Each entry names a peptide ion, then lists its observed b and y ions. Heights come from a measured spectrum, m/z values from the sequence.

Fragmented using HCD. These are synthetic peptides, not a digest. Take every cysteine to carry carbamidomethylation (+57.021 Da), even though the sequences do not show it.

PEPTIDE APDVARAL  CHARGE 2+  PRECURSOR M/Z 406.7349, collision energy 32
1) m/z: 132.102 Int.: 0.010 <y1>
2) m/z: 169.097 Int.: 0.060 <b2>
3) m/z: 284.124 Int.: 0.050 <b3>
4) m/z: 305.669 Int.: 0.020 <b6²⁺>
5) m/z: 359.240 Int.: 0.030 <y3>
6) m/z: 371.216 Int.: 0.420 <y7²⁺>
7) m/z: 430.277 Int.: 0.280 <y4>
8) m/z: 529.346 Int.: 0.490 <y5>
9) m/z: 644.373 Int.: 1.000 <y6>
10) m/z: 741.425 Int.: 0.100 <y7>

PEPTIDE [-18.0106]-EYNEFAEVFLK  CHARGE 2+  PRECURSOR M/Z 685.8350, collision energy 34
1) m/z: 147.113 Int.: 0.490 <y1>
2) m/z: 260.197 Int.: 0.430 <y2>
3) m/z: 275.103 Int.: 0.360 <b2>
4) m/z: 389.146 Int.: 1.000 <b3>
5) m/z: 407.265 Int.: 0.660 <y3>
6) m/z: 506.334 Int.: 0.270 <y4>
7) m/z: 518.188 Int.: 0.550 <b4>
8) m/z: 635.376 Int.: 0.350 <y5>
9) m/z: 665.257 Int.: 0.140 <b5>
10) m/z: 706.413 Int.: 0.940 <y6>
11) m/z: 736.294 Int.: 0.100 <b6>
12) m/z: 853.482 Int.: 0.740 <y7>
13) m/z: 982.524 Int.: 0.090 <y8>

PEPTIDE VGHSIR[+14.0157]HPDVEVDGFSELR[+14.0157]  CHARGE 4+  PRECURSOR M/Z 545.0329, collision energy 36
1) m/z: 189.135 Int.: 0.210 <y1>
2) m/z: 259.650 Int.: 0.050 <y4²⁺>
3) m/z: 294.156 Int.: 0.080 <b3>
4) m/z: 302.219 Int.: 0.390 <y2>
5) m/z: 333.184 Int.: 0.020 <y5²⁺>
6) m/z: 381.188 Int.: 0.040 <b4>
7) m/z: 401.228 Int.: 0.050 <b7²⁺>
8) m/z: 414.551 Int.: 0.020 <b11³⁺>
9) m/z: 431.261 Int.: 0.290 <y3>
10) m/z: 449.754 Int.: 0.010 <b8²⁺>
11) m/z: 494.272 Int.: 0.020 <b5>
12) m/z: 507.267 Int.: 0.660 <b9²⁺>
13) m/z: 518.293 Int.: 1.000 <y4>
14) m/z: 556.802 Int.: 0.260 <b10²⁺>
15) m/z: 621.323 Int.: 0.820 <b11²⁺>
16) m/z: 664.389 Int.: 0.070 <b6>
17) m/z: 665.362 Int.: 0.110 <y5>
18) m/z: 670.857 Int.: 0.130 <b12²⁺>
19) m/z: 722.383 Int.: 0.150 <y6>
20) m/z: 728.371 Int.: 0.120 <b13²⁺>
21) m/z: 756.881 Int.: 0.230 <b14²⁺>
22) m/z: 801.448 Int.: 0.200 <b7>
23) m/z: 837.410 Int.: 0.080 <y7>
24) m/z: 1013.528 Int.: 0.060 <b9>

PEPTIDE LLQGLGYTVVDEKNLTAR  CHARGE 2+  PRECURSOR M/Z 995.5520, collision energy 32
1) m/z: 175.119 Int.: 0.358 <y1>
2) m/z: 227.175 Int.: 0.481 <b2>
3) m/z: 246.156 Int.: 0.161 <y2>
4) m/z: 347.204 Int.: 0.247 <y3>
5) m/z: 355.234 Int.: 0.210 <b3>
6) m/z: 412.255 Int.: 0.766 <b4>
7) m/z: 460.288 Int.: 0.136 <y4>
8) m/z: 525.340 Int.: 0.148 <b5>
9) m/z: 572.820 Int.: 0.062 <y10²⁺>
10) m/z: 574.331 Int.: 0.358 <y5>
11) m/z: 582.361 Int.: 0.086 <b6>
12) m/z: 623.344 Int.: 0.123 <y11²⁺>
13) m/z: 702.426 Int.: 0.321 <y6>
14) m/z: 704.875 Int.: 0.049 <y12²⁺>
15) m/z: 733.386 Int.: 0.247 <y13²⁺>
16) m/z: 745.424 Int.: 0.062 <b7>
17) m/z: 789.928 Int.: 0.074 <y14²⁺>
18) m/z: 818.439 Int.: 0.173 <y15²⁺>
19) m/z: 831.468 Int.: 0.914 <y7>
20) m/z: 882.468 Int.: 0.111 <y16²⁺>
21) m/z: 946.495 Int.: 0.864 <y8>
22) m/z: 1045.564 Int.: 1.000 <y9>
23) m/z: 1144.632 Int.: 0.568 <y10>
24) m/z: 1245.680 Int.: 0.975 <y11>
25) m/z: 1408.743 Int.: 0.296 <y12>
26) m/z: 1465.765 Int.: 0.876 <y13>
27) m/z: 1578.849 Int.: 0.086 <y14>
28) m/z: 1635.870 Int.: 0.222 <y15>

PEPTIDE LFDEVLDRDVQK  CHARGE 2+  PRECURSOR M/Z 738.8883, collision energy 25
1) m/z: 147.113 Int.: 0.800 <y1>
2) m/z: 261.160 Int.: 0.490 <b2>
3) m/z: 275.171 Int.: 0.580 <y2>
4) m/z: 374.240 Int.: 0.760 <y3>
5) m/z: 376.187 Int.: 0.340 <b3>
6) m/z: 486.777 Int.: 0.050 <y8²⁺>
7) m/z: 489.267 Int.: 0.100 <y4>
8) m/z: 505.229 Int.: 0.470 <b4>
9) m/z: 551.299 Int.: 0.790 <y9²⁺>
10) m/z: 552.272 Int.: 0.120 <b9²⁺>
11) m/z: 601.806 Int.: 0.100 <b10²⁺>
12) m/z: 604.298 Int.: 0.310 <b5>
13) m/z: 608.812 Int.: 0.680 <y10²⁺>
14) m/z: 645.368 Int.: 1.000 <y5>
15) m/z: 665.836 Int.: 0.230 <b11²⁺>
16) m/z: 682.346 Int.: 0.650 <y11²⁺>
17) m/z: 717.382 Int.: 0.140 <b6>
18) m/z: 760.395 Int.: 0.510 <y6>
19) m/z: 832.409 Int.: 0.360 <b7>
20) m/z: 873.479 Int.: 0.830 <y7>
21) m/z: 972.547 Int.: 0.350 <y8>
22) m/z: 988.510 Int.: 0.090 <b8>
23) m/z: 1101.590 Int.: 0.170 <y9>
24) m/z: 1103.537 Int.: 0.860 <b9>
25) m/z: 1202.605 Int.: 0.890 <b10>
26) m/z: 1216.617 Int.: 0.570 <y10>
27) m/z: 1330.664 Int.: 0.870 <b11>
28) m/z: 1363.685 Int.: 0.050 <y11>

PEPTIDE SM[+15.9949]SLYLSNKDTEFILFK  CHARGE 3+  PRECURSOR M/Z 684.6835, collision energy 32
1) m/z: 147.113 Int.: 0.320 <y1>
2) m/z: 235.075 Int.: 0.700 <b2>
3) m/z: 294.181 Int.: 0.570 <y2>
4) m/z: 322.107 Int.: 0.310 <b3>
5) m/z: 407.265 Int.: 0.330 <y3>
6) m/z: 435.191 Int.: 0.050 <b4>
7) m/z: 520.349 Int.: 0.100 <y4>
8) m/z: 570.819 Int.: 0.080 <y9²⁺>
9) m/z: 598.254 Int.: 0.010 <b5>
10) m/z: 627.840 Int.: 0.070 <y10²⁺>
11) m/z: 667.418 Int.: 0.140 <y5>
12) m/z: 671.356 Int.: 0.310 <y11²⁺>
13) m/z: 727.898 Int.: 0.350 <y12²⁺>
14) m/z: 796.460 Int.: 0.100 <y6>
15) m/z: 809.430 Int.: 0.580 <y13²⁺>
16) m/z: 865.972 Int.: 0.210 <y14²⁺>
17) m/z: 897.508 Int.: 0.180 <y7>
18) m/z: 909.488 Int.: 1.000 <y15²⁺>
19) m/z: 1012.535 Int.: 0.330 <y8>
20) m/z: 1140.630 Int.: 0.070 <y9>
21) m/z: 1254.673 Int.: 0.070 <y10>
22) m/z: 1341.705 Int.: 0.160 <y11>
23) m/z: 1454.789 Int.: 0.040 <y12>

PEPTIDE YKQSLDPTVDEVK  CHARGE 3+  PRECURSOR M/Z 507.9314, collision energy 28
1) m/z: 147.113 Int.: 0.190 <y1>
2) m/z: 246.181 Int.: 0.220 <y2>
3) m/z: 292.166 Int.: 0.140 <b2>
4) m/z: 345.687 Int.: 0.030 <y6²⁺>
5) m/z: 368.187 Int.: 0.310 <b6²⁺>
6) m/z: 375.224 Int.: 0.070 <y3>
7) m/z: 394.213 Int.: 1.000 <y7²⁺>
8) m/z: 416.714 Int.: 0.030 <b7²⁺>
9) m/z: 420.224 Int.: 0.110 <b3>
10) m/z: 451.727 Int.: 0.180 <y8²⁺>
11) m/z: 490.251 Int.: 0.370 <y4>
12) m/z: 507.256 Int.: 0.150 <b4>
13) m/z: 508.269 Int.: 0.600 <y9²⁺>
14) m/z: 589.319 Int.: 0.450 <y5>
15) m/z: 620.340 Int.: 0.140 <b5>
16) m/z: 679.862 Int.: 0.060 <y12²⁺>
17) m/z: 690.367 Int.: 0.420 <y6>
18) m/z: 735.367 Int.: 0.430 <b6>
19) m/z: 787.420 Int.: 0.770 <y7>
20) m/z: 902.447 Int.: 0.140 <y8>
21) m/z: 933.468 Int.: 0.060 <b8>

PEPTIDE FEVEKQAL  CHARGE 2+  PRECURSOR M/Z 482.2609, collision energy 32
1) m/z: 132.102 Int.: 0.250 <y1>
2) m/z: 203.139 Int.: 0.100 <y2>
3) m/z: 277.118 Int.: 1.000 <b2>
4) m/z: 331.198 Int.: 0.117 <y3>
5) m/z: 376.187 Int.: 0.067 <b3>
6) m/z: 459.293 Int.: 0.417 <y4>
7) m/z: 505.229 Int.: 0.050 <b4>
8) m/z: 588.335 Int.: 0.267 <y5>
9) m/z: 633.324 Int.: 0.033 <b5>
10) m/z: 687.404 Int.: 0.467 <y6>
11) m/z: 761.383 Int.: 0.083 <b6>
12) m/z: 816.446 Int.: 0.150 <y7>
13) m/z: 832.420 Int.: 0.067 <b7>